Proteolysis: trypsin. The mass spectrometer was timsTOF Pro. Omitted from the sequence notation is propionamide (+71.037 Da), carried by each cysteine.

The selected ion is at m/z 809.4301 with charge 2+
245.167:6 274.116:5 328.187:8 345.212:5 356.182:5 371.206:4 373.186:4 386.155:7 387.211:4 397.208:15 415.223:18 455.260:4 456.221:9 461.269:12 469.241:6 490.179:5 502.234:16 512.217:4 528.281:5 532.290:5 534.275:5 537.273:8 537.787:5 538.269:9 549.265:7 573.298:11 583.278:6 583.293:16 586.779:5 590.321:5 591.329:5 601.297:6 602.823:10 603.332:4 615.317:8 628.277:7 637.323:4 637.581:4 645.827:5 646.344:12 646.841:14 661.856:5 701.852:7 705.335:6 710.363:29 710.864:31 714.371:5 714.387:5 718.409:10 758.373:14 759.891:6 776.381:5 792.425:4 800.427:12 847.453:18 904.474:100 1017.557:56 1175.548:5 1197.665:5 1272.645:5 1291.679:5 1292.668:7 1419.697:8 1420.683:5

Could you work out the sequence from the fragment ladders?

Given a precursor m/z of 809.4301 and a charge of 2+, the neutral mass equals 1616.846 Da.

Beginning at water plus a proton (19.018), read the y ions from the C-terminus:
y ion 461.269: +442.251 = a gap, left open
y ion 590.321: +129.052 = E
y ion 718.409: +128.088 = K
y ion 847.453: +129.044 = E
y ion 904.474: +57.021 = G
y ion 1017.557: +113.083 = L/I
y ion 1419.697: +402.140 = a gap, left open
Taking the last y ion from MH+ leaves 198.16 = possibly V + V

Reading from the N-terminal end, the b series starts at a proton (1.007):
b ion 328.187: +327.180 = a gap, left open
b ion 415.223: +87.036 = S
b ion 601.297: +186.074 = W
b ion 714.387: +113.090 = L/I

b 328.187 plus y 1419.697 differs from the neutral mass plus two protons by 129.02 = E

Result: {198.16}ESWLGEKE{442.251}, incomplete where a mass is shown. Leu and Ile weigh the same, so both are written L.

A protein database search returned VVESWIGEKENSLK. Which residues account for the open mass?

- VV: calculated 198.137, observed 198.16
- NSLK: calculated 442.254, observed 442.251
Whole peptide: calculated 1616.841 Da, measured 1616.846.

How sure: confident, 99%
Peak assignments:
int SW 274.116
b(3) 328.187
b(4)-H2O 397.208
b(4) 415.223
y(4) 461.269
y(5)-NH3 573.298
b(5)-H2O 583.293
y(5) 590.321
b(5) 601.297
y(11)-NH3++ 637.323
y(11)++ 645.827
y(12)-NH3++ 701.852
y(12)++ 710.363
y(12)++ iso1 710.864
b(6) 714.387
y(6) 718.409
y(13)++ 759.891
prec-H2O++ 800.427
y(7) 847.453
y(8) 904.474
y(9) 1017.557
y(11)-H2O 1272.645
y(12) 1419.697